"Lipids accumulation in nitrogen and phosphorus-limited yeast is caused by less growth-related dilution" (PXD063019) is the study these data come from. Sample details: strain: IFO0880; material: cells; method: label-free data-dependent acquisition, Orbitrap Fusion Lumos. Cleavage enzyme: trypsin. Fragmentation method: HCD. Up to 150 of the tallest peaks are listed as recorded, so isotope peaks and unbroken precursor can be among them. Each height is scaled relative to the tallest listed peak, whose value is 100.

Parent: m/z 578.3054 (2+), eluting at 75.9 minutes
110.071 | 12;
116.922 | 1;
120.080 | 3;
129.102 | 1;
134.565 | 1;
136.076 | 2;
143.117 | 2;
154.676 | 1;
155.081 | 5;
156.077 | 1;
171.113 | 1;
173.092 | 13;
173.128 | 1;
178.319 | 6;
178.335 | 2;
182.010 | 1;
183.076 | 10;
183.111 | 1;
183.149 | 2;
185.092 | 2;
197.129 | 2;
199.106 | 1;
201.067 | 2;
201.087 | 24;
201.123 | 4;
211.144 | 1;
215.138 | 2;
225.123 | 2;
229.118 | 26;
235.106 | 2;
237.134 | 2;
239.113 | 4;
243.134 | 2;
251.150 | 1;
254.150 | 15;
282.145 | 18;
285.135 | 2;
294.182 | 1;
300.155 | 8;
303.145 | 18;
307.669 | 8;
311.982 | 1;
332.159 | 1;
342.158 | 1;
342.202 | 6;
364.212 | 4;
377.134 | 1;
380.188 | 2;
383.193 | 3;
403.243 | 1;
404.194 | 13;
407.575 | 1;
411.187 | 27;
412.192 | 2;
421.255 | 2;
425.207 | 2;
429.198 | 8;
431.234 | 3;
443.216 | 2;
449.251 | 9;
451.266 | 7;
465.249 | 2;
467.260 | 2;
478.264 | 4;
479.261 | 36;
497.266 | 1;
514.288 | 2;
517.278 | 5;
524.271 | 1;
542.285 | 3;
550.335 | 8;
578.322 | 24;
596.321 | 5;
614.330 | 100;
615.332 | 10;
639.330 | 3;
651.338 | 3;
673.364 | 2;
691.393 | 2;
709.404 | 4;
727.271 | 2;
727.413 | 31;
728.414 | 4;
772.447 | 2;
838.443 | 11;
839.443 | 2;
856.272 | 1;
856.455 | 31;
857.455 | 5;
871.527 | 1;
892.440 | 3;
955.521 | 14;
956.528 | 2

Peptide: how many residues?
10 amino acid residues.

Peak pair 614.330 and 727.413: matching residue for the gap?
Gap: 113.083 | Match: leucine or isoleucine (L/I) | Residue mass: 113.084

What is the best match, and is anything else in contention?
EAVELPLTHF
Certainty: very high, 99%

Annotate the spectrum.
m/z 110.071: H immonium
m/z 120.080: F immonium
m/z 143.117: internal AV-CO
m/z 171.113: internal AV
m/z 173.092: a2
m/z 183.076: b2-H2O
m/z 183.149: internal LP-CO
m/z 197.129: internal LT-H2O
m/z 201.087: b2
m/z 201.123: internal VE-CO
m/z 211.144: internal LP
m/z 215.138: internal LT
m/z 225.123: internal EL-H2O
m/z 229.118: internal VE
m/z 239.113: internal TH
m/z 243.134: internal EL
m/z 282.145: b3-H2O
m/z 285.135: y2-H2O
m/z 300.155: b3
m/z 303.145: y2
m/z 307.669: y5++
m/z 342.202: internal VEL
m/z 364.212: y6++
m/z 404.194: y3
m/z 411.187: b4-H2O
m/z 412.192: b4-H2O 13C
m/z 429.198: b4
m/z 449.251: internal PLTH
m/z 478.264: y8++
m/z 514.288: a5
m/z 517.278: y4
m/z 524.271: b5-H2O
m/z 542.285: b5
m/z 596.321: y5-H2O
m/z 614.330: y5
m/z 615.332: y5 13C
m/z 639.330: b6
m/z 709.404: y6-H2O
m/z 727.413: y6
m/z 728.414: y6 13C
m/z 838.443: y7-H2O
m/z 839.443: y7-H2O 13C
m/z 856.455: y7
m/z 857.455: y7 13C
m/z 955.521: y8
m/z 956.528: y8 13C

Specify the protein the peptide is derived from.
26S proteasome regulatory subunit 6B homolog (Rt10032_c09g3752, A0A511KIK3, Rhodotorula toruloides), residues 174 to 183 (other genes whose proteins hold it: 2).

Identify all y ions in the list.
y2, y3, y4, y5, y6, y7 and y8.

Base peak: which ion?
The peak at m/z 614.330 is the ion y5, which here means the last 5 residues (PLTHF), charge 1+.